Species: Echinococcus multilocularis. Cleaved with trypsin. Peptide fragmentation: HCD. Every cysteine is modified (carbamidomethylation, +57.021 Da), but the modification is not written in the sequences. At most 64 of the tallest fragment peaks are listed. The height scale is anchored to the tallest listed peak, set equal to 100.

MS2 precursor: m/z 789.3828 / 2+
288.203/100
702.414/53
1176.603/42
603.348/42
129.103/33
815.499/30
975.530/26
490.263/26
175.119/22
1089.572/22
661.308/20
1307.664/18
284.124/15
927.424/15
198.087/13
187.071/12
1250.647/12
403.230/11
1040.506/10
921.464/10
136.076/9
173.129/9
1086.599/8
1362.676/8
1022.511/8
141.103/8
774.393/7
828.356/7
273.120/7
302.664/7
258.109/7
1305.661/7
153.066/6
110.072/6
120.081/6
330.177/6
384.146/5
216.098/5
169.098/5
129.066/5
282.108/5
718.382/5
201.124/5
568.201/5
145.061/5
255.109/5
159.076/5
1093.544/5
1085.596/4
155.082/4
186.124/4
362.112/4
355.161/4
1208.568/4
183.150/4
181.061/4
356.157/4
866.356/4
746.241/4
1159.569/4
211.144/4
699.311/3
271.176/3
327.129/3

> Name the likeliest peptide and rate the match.
GSAGESNCIVLSDIR (high, 99%)

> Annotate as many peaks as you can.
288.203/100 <y2>
702.414/53 <y6>
1176.603/42 <y10>
603.348/42 <y5>
129.103/33 <?>
815.499/30 <y7>
975.530/26 <y8>
490.263/26 <y4>
175.119/22 <y1>
1089.572/22 <y9>
661.308/20 <?>
1307.664/18 <?>
284.124/15 <?>
927.424/15 <?>
198.087/13 <b3-H2O>
187.071/12 <int(GE)>
1250.647/12 <?>
403.230/11 <y3>
1040.506/10 <?>
921.464/10 <?>
136.076/9 <?>
173.129/9 <?>
1086.599/8 <?>
1362.676/8 <y12>
1022.511/8 <?>
141.103/8 <?>
774.393/7 <?>
828.356/7 <?>
273.120/7 <b4>
302.664/7 <?>
258.109/7 <int(AGE)>
1305.661/7 <?>
153.066/6 <?>
110.072/6 <?>
120.081/6 <?>
330.177/6 <?>
384.146/5 <?>
216.098/5 <b3>
169.098/5 <?>
129.066/5 <int(AG)>
282.108/5 <?>
718.382/5 <?>
201.124/5 <?>
568.201/5 <?>
145.061/5 <b2>
255.109/5 <b4-H2O>
159.076/5 <int(SA)>
1093.544/5 <?>
1085.596/4 <?>
155.082/4 <?>
186.124/4 <?>
362.112/4 <int(SNC)>
355.161/4 <?>
1208.568/4 <?>
183.150/4 <?>
181.061/4 <?>
356.157/4 <?>
866.356/4 <?>
746.241/4 <b8-NH3>
1159.569/4 <y10-NH3>
211.144/4 <?>
699.311/3 <?>
271.176/3 <y2-NH3>
327.129/3 <?>
Apparently also in the isolation window: TVPADATFLPQTCR [z=2] - 201.124 b2, 661.308 y5, 774.393 y6, 921.464 y7, 1022.511 y8, 1093.544 y9, 1208.568 y10